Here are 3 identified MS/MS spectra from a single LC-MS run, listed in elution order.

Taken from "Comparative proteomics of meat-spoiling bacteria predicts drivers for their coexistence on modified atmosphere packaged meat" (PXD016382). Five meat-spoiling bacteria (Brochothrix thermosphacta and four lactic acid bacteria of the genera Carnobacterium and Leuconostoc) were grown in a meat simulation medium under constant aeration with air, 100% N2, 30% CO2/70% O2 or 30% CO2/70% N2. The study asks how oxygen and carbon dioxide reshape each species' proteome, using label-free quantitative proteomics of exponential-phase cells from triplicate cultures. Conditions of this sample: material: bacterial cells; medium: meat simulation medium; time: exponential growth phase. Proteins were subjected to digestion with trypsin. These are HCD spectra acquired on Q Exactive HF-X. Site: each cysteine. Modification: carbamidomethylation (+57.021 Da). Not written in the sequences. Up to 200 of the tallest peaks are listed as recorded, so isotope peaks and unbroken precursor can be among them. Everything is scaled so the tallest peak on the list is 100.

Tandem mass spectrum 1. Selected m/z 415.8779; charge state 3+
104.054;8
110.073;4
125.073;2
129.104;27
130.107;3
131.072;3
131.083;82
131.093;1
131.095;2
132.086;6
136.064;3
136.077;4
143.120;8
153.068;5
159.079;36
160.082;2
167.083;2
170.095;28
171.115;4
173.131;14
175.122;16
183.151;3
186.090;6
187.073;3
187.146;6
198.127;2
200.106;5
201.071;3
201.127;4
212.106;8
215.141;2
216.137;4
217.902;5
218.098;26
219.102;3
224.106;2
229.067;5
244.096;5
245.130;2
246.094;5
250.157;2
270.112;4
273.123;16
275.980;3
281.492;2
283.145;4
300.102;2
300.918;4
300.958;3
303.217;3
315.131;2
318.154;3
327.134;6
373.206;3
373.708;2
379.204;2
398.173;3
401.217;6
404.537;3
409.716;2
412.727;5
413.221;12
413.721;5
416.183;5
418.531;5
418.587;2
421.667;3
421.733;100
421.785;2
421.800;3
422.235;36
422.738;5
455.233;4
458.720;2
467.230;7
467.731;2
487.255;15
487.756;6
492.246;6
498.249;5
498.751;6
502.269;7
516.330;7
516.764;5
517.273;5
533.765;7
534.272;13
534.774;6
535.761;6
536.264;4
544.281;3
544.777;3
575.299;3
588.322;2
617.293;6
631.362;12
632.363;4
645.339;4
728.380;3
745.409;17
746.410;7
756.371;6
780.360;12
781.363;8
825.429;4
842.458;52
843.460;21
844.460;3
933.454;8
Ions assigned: 175.122 y1 +R; 303.217 y2 +K; 516.330 y4 +NV; 631.362 y5 +D; 745.409 y6 +N; 373.206 y6(2+); 842.458 y7 +P; 421.733 y7(2+); 487.255 y8(2+) +M; 544.281 y9(2+) +N; 159.079 b2 +SA; 273.123 b3 +N; 250.157 y4-17(2+); 728.380 y6-17; 825.429 y7-17; 412.727 y7-18(2+); 413.221 y7-17(2+); 535.761 y9-17(2+); 131.083 a2; 245.130 a3; 186.090 int AN; 212.106 int PN; 218.098 int NM-28; 246.094 int NM; 327.134 int PND; 104.054 Imm-M; 132.086 a2 iso1; 160.082 b2 iso1; 219.102 int NM-28 iso1; 373.708 y6(2+) iso1; 413.721 y7-17(2+) iso1; 422.235 y7(2+) iso1; 422.738 y7(2+) iso2; 487.756 y8(2+) iso1; 536.264 y9-17(2+) iso1; 632.363 y5 iso1; 746.410 y6 iso1; 843.460 y7 iso1; 844.460 y7 iso2
Hits:
  SANMPNDNVKR (99%)
Modified residues: none
Formula: C49H84N18O18S
Share of listed intensity explained: 61%
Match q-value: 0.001
Source protein: Probable transcriptional regulatory protein RAK27_06730 (RAK27_06730, A0AAW9K1Z0)
Residues: 58-68
Species: Carnobacterium maltaromaticum
Precursor neutral mass: 1244.612 Da

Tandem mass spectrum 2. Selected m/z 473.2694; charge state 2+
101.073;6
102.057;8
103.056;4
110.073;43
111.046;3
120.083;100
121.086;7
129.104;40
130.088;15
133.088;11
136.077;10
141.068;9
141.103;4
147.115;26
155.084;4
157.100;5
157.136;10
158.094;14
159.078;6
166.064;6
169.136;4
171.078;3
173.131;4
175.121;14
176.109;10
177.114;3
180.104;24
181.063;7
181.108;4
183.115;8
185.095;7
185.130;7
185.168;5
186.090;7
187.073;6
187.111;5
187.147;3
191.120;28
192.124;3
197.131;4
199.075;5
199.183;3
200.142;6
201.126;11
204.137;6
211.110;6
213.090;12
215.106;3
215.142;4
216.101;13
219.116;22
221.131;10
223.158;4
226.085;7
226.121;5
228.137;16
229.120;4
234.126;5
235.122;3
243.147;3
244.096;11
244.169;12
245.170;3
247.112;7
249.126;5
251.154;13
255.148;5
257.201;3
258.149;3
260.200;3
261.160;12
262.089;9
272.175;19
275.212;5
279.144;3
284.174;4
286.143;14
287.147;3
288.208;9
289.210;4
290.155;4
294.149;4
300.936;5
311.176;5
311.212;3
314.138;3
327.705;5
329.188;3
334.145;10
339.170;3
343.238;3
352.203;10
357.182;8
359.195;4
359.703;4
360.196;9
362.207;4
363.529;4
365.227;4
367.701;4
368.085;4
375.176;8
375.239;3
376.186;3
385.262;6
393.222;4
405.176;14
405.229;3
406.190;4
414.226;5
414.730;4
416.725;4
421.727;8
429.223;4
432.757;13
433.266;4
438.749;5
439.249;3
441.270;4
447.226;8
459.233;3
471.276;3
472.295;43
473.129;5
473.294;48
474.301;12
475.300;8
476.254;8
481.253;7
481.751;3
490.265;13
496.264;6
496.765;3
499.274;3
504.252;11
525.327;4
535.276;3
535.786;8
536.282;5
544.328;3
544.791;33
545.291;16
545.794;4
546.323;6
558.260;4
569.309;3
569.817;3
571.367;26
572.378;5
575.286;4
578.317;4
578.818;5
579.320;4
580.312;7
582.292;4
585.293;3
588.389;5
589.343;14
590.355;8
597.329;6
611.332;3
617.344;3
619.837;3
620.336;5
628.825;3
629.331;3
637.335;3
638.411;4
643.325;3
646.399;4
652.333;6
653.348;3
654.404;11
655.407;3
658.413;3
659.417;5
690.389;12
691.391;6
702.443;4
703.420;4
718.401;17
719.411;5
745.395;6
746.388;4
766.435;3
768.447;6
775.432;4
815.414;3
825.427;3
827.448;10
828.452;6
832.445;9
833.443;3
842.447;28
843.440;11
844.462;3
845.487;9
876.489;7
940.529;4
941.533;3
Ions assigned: 175.121 y1 +R; 272.175 y2 +P; 385.262 y3 +I; 571.367 y5 +VS; 718.401 y6 +M(ox); 359.703 y6(2+); 832.445 y7 +N; 416.725 y7(2+); 228.137 b2 +IN; 375.176 b3 +M(ox); 158.094 y1-17; 255.148 y2-17; 654.404 y6-64; 327.705 y6-64(2+); 768.447 y7-64; 815.414 y7-17; 211.110 b2-17; 311.176 b3-64; 200.142 a2; 441.270 precursor-64(2+); 655.407 y6-64 iso1; 719.411 y6 iso1; 833.443 y7 iso1
Hits:
  INM(ox)VSIPR (90%)
Modified residues: oxidation on M3
Formula: C40H72N12O12S
Share of listed intensity explained: 12%
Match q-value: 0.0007
Precursor neutral mass: 944.524 Da

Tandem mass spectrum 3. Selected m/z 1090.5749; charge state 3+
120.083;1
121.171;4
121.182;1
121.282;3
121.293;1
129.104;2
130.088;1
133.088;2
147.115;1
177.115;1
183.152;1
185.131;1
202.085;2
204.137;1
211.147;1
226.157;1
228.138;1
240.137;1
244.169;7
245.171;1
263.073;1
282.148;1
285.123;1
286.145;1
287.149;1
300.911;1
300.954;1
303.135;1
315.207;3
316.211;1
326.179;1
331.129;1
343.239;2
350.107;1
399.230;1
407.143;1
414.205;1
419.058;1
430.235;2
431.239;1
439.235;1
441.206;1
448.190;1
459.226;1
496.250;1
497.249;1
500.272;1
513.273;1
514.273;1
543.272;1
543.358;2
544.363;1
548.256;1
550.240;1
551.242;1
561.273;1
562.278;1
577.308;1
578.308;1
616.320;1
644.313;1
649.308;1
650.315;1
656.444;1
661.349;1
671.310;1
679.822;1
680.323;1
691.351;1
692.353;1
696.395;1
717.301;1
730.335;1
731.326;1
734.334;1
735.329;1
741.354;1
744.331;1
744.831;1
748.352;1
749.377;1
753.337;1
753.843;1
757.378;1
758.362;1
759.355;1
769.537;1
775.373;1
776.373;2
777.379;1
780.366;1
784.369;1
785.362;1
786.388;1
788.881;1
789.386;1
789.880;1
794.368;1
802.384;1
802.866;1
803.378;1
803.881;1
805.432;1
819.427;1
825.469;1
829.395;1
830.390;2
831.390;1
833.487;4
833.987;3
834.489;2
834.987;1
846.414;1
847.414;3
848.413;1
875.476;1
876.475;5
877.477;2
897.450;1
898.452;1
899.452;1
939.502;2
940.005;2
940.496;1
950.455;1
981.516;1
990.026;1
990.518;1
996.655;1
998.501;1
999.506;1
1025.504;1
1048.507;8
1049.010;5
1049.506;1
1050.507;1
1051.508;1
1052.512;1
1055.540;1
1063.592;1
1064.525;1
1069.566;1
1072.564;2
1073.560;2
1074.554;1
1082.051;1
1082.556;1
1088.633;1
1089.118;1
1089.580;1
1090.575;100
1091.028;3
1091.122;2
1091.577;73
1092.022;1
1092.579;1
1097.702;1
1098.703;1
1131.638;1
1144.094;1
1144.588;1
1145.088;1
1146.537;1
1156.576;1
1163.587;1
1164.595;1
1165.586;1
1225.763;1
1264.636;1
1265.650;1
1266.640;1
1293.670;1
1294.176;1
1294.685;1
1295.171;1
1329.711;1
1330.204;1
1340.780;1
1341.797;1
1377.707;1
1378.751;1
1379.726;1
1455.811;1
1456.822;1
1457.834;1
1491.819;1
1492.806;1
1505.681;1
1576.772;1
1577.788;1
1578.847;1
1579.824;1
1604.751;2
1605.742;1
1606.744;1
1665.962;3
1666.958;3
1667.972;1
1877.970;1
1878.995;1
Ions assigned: 147.115 y1 +K; 244.169 y2 +P; 343.239 y3 +V; 543.358 y5 +SI; 656.444 y6 +L; 769.537 y7 +L; 996.655 y9 +NL; 1097.702 y10 +T; 1225.763 y11 +Q; 1340.780 y12 +D; 1455.811 y13 +D; 1665.962 y15 +PI; 833.487 y15(2+); 202.085 b2 +SN; 331.129 b3 +E; 459.226 b4 +K; 784.369 b8; 897.450 b9 +I; 998.501 b10 +T; 1055.540 b11 +G; 1156.576 b12 +T; 679.822 b14(2+) +SD; 1505.681 b15 +M(ox); 753.337 b15(2+); 1604.751 b16 +V; 802.866 b16(2+); 129.104 y1-18; 130.088 y1-17; 226.157 y2-18; 671.310 b14-17(2+); 744.331 b15-18(2+); 744.831 b15-17(2+); 794.368 b16-17(2+); 303.135 a3; 1090.575 precursor(3+); 350.107 int SDM(ox); 439.235 int PGGNI; 441.206 int PIDD; 245.171 y2 iso1; 544.363 y5 iso1; 680.323 b14(2+) iso1; 753.843 b15(2+) iso1; 833.987 y15(2+) iso1; 834.489 y15(2+) iso2; 834.987 y15(2+) iso3; 898.452 b9 iso1; 899.452 b9 iso2; 999.506 b10 iso1; 1098.703 y10 iso1; 1456.822 y13 iso1; 1457.834 y13 iso2; 1605.742 b16 iso1; 1606.744 b16 iso2; 1666.958 y15 iso1; 1667.972 y15 iso2
Hits:
  SNEKPGGNITGTSDM(ox)VPIDDQTNLLLSIVPK (99%)
Modified residues: oxidation on M15
Formula: C139H233N37O51S
Share of listed intensity explained: 44%
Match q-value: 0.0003
Source protein: ABC transporter substrate-binding protein (RAK27_06780, A0AAW9JSW3)
Residues: 142-172
Species: Carnobacterium maltaromaticum
Precursor neutral mass: 3268.703 Da